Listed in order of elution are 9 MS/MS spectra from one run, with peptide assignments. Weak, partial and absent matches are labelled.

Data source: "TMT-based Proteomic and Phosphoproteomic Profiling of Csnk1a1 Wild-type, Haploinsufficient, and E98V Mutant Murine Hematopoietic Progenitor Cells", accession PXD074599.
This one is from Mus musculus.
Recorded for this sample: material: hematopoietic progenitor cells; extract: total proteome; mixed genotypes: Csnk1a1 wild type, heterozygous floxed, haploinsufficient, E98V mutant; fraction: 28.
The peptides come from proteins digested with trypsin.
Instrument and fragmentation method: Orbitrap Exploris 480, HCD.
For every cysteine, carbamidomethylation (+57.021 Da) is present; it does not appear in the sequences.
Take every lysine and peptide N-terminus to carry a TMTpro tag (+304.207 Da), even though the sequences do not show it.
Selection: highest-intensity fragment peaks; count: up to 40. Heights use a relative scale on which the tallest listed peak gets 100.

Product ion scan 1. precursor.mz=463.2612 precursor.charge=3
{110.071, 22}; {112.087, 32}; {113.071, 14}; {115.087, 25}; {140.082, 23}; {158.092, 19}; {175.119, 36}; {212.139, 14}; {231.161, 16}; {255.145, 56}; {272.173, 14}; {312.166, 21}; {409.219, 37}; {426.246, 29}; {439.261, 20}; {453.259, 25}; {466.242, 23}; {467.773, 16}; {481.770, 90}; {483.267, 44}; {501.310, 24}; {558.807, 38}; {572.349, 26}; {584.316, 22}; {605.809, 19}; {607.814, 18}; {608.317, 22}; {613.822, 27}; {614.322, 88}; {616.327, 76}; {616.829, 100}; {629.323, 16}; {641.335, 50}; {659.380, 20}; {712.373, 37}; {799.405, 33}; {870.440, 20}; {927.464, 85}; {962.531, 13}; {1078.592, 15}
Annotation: 112.087 [imm R-NH3]; 158.092 [y1-NH3]; 175.119 [y1]; 231.161 [b1^2+]; 255.145 [y2-NH3]; 272.173 [y2]; 312.166 [y3-NH3]; 409.219 [y4-NH3]; 426.246 [y4]; 453.259 [b7^2+]; 466.242 [y5-NH3]; 481.770 [b8^2+]; 483.267 [y5]; 501.310 [b2-NH3]; 558.807 [b10^2+]; 572.349 [b3-NH3]; 584.316 [y6]; 641.335 [y7]; 659.380 [b4-NH3]; 712.373 [y8]; 799.405 [y9]; 870.440 [y10]; 927.464 [y11]; 962.531 [b8]
Leading candidate: RGASAGTGPGPR
Match confidence: 99%
Other possibilities: -
PTMs: only the fixed ones | Chemical formula: C51[13C]7H99N19[15N]2O18 | Theoretical neutral mass: 1386.7652 Da | Mass error: -2.5 ppm | Explained intensity: 61% | Residues the ladder does not order: P9-G10

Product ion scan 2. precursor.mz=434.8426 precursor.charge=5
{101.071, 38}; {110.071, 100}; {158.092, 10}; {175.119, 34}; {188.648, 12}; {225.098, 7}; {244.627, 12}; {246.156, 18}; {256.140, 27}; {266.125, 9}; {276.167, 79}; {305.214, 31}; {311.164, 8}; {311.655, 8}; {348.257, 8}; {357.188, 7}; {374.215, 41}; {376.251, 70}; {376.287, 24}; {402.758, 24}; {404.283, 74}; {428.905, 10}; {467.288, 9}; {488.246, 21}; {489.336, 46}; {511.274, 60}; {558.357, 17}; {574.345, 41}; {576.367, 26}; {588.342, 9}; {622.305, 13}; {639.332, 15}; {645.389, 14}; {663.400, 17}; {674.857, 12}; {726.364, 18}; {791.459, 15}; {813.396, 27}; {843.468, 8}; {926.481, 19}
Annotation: 101.071 [imm Q]; 110.071 [imm H]; 158.092 [y1-NH3]; 175.119 [y1]; 244.627 [y4^2+]; 276.167 [y2]; 305.214 [tag ion]; 376.287 [a1]; 404.283 [b1]; 488.246 [y4]; 674.857 [y12^2+]
Leading candidate: VPPSHTVRPAHQAPDTR
Match confidence: 90%
Other possibilities: -
PTMs: only the fixed ones | Chemical formula: C88[13C]7H153N29[15N]2O27 | Theoretical neutral mass: 2169.1728 Da | Mass error: +1.8 ppm | Explained intensity: 42% | Residues the ladder does not order: P2-H5, T6-A13, P14-D15

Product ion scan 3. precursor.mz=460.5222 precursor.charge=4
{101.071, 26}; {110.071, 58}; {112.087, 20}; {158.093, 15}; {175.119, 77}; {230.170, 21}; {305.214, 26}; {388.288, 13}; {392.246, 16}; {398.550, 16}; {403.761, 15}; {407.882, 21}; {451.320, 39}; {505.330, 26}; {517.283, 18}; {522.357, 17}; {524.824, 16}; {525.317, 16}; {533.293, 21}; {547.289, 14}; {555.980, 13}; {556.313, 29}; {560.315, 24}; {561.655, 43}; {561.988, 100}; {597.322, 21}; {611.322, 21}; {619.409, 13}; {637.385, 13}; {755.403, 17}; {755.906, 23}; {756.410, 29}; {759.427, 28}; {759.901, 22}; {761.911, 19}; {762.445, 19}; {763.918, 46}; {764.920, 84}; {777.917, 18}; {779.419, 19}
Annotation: 101.071 [imm Q]; 112.087 [imm R-NH3]; 158.093 [y1-NH3]; 175.119 [y1]; 305.214 [tag ion]; 392.246 [b1]; 403.761 [y4^2+]; 517.283 [b6^2+]; 524.824 [y6^2+]
Leading candidate: SQDRLEAQKR
Match confidence: 90%
Other possibilities: -
PTMs: only the fixed ones | Chemical formula: C65[13C]14H137N21[15N]4O24 | Theoretical neutral mass: 1838.0619 Da | Mass error: -1.2 ppm | Explained intensity: 21% | Residues the ladder does not order: Q2-R4, L5-E6, A7-K9

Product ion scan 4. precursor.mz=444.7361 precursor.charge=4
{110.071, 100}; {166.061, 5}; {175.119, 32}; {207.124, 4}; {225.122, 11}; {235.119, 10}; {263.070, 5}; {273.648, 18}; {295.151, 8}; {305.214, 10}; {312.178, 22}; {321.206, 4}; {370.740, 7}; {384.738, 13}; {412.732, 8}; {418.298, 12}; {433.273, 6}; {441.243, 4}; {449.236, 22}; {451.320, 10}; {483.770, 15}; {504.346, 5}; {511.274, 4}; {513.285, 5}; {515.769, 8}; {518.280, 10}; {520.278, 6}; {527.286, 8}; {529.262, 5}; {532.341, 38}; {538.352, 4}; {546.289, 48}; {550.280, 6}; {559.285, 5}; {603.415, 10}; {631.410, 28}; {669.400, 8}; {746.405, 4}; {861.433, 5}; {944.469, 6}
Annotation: 110.071 [imm H]; 175.119 [y1]; 207.124 [int. PH-CO]; 225.122 [y3^2+]; 235.119 [int. PH]; 263.070 [int. M[Oxidation]D]; 273.648 [y4^2+]; 295.151 [y2-NH3]; 305.214 [tag ion]; 312.178 [y2]; 384.738 [b4^2+]; 418.298 [b1]; 449.236 [y3]; 504.346 [a2]; 515.769 [b6^2+]; 529.262 [y4-NH3]; 532.341 [b2]; 546.289 [y4]; 550.280 [b7-H2O^2+]; 559.285 [b7^2+]; 603.415 [a3]; 631.410 [b3]; 746.405 [y6]; 861.433 [y7]; 944.469 [y8-CH4SO]
Leading candidate: LNVHM[Oxidation]DSIPHHR
Match confidence: 99%
Other possibilities: -
PTMs: oxidation on M5 | Chemical formula: C70[13C]7H123N23[15N]2O21S | Theoretical neutral mass: 1774.9222 Da | Mass error: -3.9 ppm | Explained intensity: 81% | Residues the ladder does not order: none

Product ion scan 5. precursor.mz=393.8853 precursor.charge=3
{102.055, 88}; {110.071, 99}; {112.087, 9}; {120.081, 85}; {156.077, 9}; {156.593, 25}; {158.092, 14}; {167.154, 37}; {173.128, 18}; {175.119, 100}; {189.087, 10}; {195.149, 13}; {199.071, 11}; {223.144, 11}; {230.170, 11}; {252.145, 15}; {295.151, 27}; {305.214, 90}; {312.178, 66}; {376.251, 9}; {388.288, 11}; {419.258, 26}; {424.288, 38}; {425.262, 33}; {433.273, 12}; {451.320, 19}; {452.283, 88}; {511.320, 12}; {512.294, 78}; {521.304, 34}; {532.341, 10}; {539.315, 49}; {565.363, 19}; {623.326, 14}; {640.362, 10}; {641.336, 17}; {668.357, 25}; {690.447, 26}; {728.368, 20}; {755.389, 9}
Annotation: 102.055 [imm E]; 110.071 [imm H]; 112.087 [imm R-NH3]; 120.081 [imm F]; 156.593 [y2^2+]; 158.092 [y1-NH3]; 175.119 [y1]; 295.151 [y2-NH3]; 305.214 [tag ion]; 312.178 [y2]; 424.288 [a1]; 425.262 [y3]; 452.283 [b1]; 511.320 [a2]; 512.294 [y4]; 521.304 [b2-H2O]; 539.315 [b2]; 623.326 [y5-H2O]; 640.362 [a3]; 641.336 [y5]; 668.357 [b3]; 728.368 [y6]; 755.389 [b4]
Leading candidate: FSESLHR
Match confidence: 99%
Other possibilities: -
PTMs: only the fixed ones | Chemical formula: C46[13C]7H83N13[15N]2O15 | Theoretical neutral mass: 1178.6369 Da | Mass error: -2.4 ppm | Explained intensity: 79% | Residues the ladder does not order: none

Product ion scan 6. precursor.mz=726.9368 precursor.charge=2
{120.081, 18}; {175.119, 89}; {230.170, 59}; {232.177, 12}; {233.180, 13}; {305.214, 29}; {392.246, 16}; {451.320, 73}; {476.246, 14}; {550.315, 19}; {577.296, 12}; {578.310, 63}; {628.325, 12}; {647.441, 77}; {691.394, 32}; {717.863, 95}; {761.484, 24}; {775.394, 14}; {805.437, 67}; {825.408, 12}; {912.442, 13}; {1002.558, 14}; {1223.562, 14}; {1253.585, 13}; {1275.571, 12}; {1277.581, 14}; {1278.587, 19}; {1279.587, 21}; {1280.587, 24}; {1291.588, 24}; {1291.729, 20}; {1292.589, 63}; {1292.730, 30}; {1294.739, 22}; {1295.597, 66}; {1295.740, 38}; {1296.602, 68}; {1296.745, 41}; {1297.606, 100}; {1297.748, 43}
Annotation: 305.214 [tag ion]; 451.320 [y1]; 1002.558 [b6]
Leading candidate: NARENIK
Match confidence: 25%
Other possibilities: NGVGAGELK, probability 25%; SGEINPVK picked at isotope +1, probability 15%; anything else, probability 35%
Different peptides fit this precursor.

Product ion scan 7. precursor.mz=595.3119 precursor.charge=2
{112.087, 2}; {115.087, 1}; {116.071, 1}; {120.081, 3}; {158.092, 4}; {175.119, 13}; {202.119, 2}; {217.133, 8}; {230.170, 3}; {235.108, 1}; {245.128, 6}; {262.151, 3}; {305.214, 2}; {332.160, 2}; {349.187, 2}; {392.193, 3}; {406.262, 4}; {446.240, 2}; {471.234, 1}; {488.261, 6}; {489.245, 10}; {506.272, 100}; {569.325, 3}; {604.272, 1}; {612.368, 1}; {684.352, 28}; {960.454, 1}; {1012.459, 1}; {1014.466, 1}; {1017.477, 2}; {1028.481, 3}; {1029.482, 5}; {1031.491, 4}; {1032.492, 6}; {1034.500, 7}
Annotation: 112.087 [imm R-NH3]; 120.081 [imm F]; 158.092 [y1-NH3]; 175.119 [y1]; 235.108 [int. FS]; 245.128 [y2-NH3]; 262.151 [y2]; 305.214 [tag ion]; 332.160 [int. PFS]; 392.193 [y3-NH3]; 406.262 [b1]; 488.261 [y4-H2O]; 489.245 [y4-NH3]; 506.272 [y4]; 569.325 [b2]; 604.272 [y5-NH3]; 684.352 [b3]
Leading candidate: TYDPFSR
Match confidence: 98%
Other possibilities: -
PTMs: only the fixed ones | Chemical formula: C48[13C]7H81N11[15N]2O16 | Theoretical neutral mass: 1188.6100 Da | Mass error: -0.6 ppm | Explained intensity: 78% | Residues the ladder does not order: P4-F5

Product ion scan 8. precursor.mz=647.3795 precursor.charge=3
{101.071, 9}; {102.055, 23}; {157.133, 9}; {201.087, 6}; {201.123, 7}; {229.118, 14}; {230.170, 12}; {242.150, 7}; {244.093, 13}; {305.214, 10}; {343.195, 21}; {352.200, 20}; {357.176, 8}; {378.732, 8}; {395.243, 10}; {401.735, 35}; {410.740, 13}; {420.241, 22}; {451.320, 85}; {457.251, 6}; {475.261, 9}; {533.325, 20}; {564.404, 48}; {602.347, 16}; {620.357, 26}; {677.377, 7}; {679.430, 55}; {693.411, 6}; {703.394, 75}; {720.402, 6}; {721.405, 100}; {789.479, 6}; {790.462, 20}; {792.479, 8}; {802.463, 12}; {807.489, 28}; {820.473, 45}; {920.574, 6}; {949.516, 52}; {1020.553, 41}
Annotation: 101.071 [imm Q]; 102.055 [imm E]; 201.087 [int. EA]; 201.123 [int. LS]; 229.118 [int. VE]; 242.150 [int. LQ]; 305.214 [tag ion]; 395.243 [y4-NH3^2+]; 420.241 [b1]; 451.320 [y1]; 533.325 [b2]; 564.404 [y2]; 602.347 [b3-H2O]; 620.357 [b3]; 693.411 [a4]; 703.394 [b4-H2O]; 721.405 [b4]; 789.479 [y4-NH3]; 792.479 [a5]; 802.463 [b5-H2O]; 820.473 [b5]; 949.516 [b6]; 1020.553 [b7]
Leading candidate: DLSTVEALQNLK picked at isotope +1
Match confidence: 90%
Other possibilities: -
PTMs: only the fixed ones | Chemical formula: C73[13C]14H149N17[15N]4O27 | Theoretical neutral mass: 1938.1283 Da | Explained intensity: 70% | Residues the ladder does not order: L8-N10

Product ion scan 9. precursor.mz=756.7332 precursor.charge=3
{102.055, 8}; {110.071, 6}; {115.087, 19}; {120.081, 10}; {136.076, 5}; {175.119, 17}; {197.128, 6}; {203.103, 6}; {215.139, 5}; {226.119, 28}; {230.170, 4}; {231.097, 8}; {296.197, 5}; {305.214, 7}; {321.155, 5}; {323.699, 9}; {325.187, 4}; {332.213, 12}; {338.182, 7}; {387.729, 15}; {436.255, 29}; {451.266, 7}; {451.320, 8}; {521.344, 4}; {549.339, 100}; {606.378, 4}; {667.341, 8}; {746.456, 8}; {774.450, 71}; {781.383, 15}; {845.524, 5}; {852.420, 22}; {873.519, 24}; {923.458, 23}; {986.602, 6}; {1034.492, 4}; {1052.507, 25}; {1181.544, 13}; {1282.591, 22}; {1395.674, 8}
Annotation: 102.055 [imm E]; 136.076 [imm Y]; 175.119 [y1]; 197.128 [int. LT-H2O]; 203.103 [int. TE-CO]; 215.139 [int. LT]; 226.119 [int. PQ]; 231.097 [int. TE]; 305.214 [tag ion]; 321.155 [y2-NH3]; 325.187 [int. PQV]; 338.182 [y2]; 436.255 [b1]; 451.266 [y3]; 521.344 [a2]; 549.339 [b2]; 667.341 [y5]; 746.456 [a4]; 774.450 [b4]; 781.383 [y6]; 845.524 [a5]; 852.420 [y7]; 873.519 [b5]; 923.458 [y8]; 986.602 [b6]; 1034.492 [y9-H2O]; 1052.507 [y9]; 1181.544 [y10]; 1282.591 [y11]; 1395.674 [y12]
Leading candidate: MLPQVLTEEAANSEIYR
Match confidence: 99%
Other possibilities: -
PTMs: only the fixed ones | Chemical formula: C93[13C]7H163N23[15N]2O32S | Theoretical neutral mass: 2267.1792 Da | Mass error: -0.6 ppm | Explained intensity: 84% | Residues the ladder does not order: P3-Q4, S13-E14